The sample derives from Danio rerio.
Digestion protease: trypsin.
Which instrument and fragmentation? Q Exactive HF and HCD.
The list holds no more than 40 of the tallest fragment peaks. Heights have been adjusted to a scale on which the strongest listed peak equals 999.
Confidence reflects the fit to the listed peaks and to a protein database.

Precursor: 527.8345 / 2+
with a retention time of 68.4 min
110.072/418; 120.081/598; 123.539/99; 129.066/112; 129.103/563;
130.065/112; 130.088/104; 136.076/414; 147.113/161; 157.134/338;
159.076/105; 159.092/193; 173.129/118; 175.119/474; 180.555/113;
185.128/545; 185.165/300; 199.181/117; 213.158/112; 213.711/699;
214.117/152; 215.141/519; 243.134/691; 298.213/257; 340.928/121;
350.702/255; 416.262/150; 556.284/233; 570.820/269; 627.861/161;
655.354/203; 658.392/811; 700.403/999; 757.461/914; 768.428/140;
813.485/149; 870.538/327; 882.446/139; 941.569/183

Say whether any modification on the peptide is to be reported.
No, there is none to report.

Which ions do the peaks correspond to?
y1 175.12
y3 416.26
y5 658.39
y6 757.46
y7 870.54
y8 941.57
b2 185.13
b3 298.21
a2 157.13

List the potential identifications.
LAIVEILQR
Probability: 99%

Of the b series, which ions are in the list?
b2 and b3.

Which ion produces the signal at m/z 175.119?
m/z 175.119 is identified as y1, representing the last residue (R), charge 1+.